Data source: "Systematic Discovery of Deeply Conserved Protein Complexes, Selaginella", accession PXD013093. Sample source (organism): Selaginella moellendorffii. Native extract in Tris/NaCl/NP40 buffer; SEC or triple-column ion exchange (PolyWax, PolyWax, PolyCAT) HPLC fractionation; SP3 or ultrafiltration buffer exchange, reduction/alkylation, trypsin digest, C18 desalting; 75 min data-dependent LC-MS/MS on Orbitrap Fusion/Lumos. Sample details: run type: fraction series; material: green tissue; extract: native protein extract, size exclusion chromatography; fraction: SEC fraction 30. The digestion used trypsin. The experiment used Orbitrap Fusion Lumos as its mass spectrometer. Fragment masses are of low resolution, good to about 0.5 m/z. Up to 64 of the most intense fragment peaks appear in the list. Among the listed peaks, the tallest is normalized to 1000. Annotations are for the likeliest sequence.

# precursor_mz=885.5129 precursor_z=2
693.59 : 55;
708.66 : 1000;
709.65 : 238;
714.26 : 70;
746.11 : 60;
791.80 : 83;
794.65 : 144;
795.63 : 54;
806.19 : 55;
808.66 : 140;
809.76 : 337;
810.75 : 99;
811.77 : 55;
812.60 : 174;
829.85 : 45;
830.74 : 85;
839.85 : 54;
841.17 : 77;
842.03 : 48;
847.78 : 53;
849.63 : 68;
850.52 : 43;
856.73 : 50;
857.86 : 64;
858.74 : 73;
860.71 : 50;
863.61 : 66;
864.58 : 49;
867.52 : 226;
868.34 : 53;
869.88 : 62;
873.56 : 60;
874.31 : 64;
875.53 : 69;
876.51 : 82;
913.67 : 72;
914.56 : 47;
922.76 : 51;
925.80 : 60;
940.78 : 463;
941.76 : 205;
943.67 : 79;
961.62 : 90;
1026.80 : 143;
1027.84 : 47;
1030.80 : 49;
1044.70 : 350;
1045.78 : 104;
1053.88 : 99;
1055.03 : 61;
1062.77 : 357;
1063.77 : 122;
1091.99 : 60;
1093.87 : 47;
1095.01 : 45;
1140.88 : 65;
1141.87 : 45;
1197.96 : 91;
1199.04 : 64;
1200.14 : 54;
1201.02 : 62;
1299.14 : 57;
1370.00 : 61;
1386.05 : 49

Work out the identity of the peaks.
{"y6": 708.66, "y7 +T": 809.76, "y8 +M": 940.78, "y9 +I": 1053.88, "y10 +S": 1140.88, "y11 +G": 1197.96, "y13 +ST": 1386.05, "y13^2+": 693.59, "b9": 830.74, "b10 +M": 961.62, "b11 +T": 1062.77, "b14 +PPL": 1370.00, "y7-H2O": 791.80, "y8-H2O": 922.76, "b9-H2O": 812.60, "b10-H2O": 943.67, "b11-H2O": 1044.70, "precursor-H2O^2+": 876.51, "y6 isotope": 709.65, "y7 isotope": 810.75, "y8 isotope": 941.76, "b11-H2O isotope": 1045.78, "y9 isotope": 1055.03, "b11 isotope": 1063.77, "y11 isotope": 1199.04}

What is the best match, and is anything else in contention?
ATIVSTGSIMTPPLLIR
Estimated probability: 0.99

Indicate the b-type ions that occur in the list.
b9, b10, b11 and b14.

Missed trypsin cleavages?
There are none.

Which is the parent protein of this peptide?
long-chain-alcohol oxidase (SELMODRAFT_116855, D8SH84), residues 377 to 393; it is shared, with other genes numbering 2.